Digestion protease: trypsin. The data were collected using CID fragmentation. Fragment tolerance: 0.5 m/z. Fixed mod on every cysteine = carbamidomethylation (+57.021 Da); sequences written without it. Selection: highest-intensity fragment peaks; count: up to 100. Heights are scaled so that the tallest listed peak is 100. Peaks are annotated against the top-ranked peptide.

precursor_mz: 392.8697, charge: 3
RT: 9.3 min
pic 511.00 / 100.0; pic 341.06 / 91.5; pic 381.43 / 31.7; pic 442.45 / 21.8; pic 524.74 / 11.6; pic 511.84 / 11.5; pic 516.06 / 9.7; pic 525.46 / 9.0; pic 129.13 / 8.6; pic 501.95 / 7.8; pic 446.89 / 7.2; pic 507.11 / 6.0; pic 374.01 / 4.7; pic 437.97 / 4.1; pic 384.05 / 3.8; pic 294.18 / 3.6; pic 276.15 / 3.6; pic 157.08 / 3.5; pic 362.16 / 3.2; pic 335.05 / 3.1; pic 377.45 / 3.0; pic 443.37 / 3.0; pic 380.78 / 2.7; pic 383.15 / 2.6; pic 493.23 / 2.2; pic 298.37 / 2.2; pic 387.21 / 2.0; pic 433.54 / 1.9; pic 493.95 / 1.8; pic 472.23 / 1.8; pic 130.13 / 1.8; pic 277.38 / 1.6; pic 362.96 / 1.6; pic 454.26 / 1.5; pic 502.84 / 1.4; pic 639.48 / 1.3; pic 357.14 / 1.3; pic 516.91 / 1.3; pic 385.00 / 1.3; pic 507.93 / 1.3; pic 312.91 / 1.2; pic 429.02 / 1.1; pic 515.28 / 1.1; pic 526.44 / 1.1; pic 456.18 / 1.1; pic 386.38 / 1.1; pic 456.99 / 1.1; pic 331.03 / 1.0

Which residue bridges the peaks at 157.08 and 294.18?
The gap amounts to 137.10; the matching residue is histidine (H) at residue mass 137.06.

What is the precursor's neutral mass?
The calculation (m/z − 1.00728) × 3 returns 1175.587 Da.

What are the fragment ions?
362.16 y(6)^2 | 442.45 y(7)^2 +C | 511.00 y(8)^2 +H | 341.06 y(8)^3 | 157.08 b(2) +GV | 294.18 b(3) +H | 516.06 b(9)^2 | 276.15 b(3)-18 | 493.23 b(5)-18 | 129.13 a(2) or y(1)-18

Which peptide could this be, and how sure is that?
1. GVHCGLRYSK, probability 99%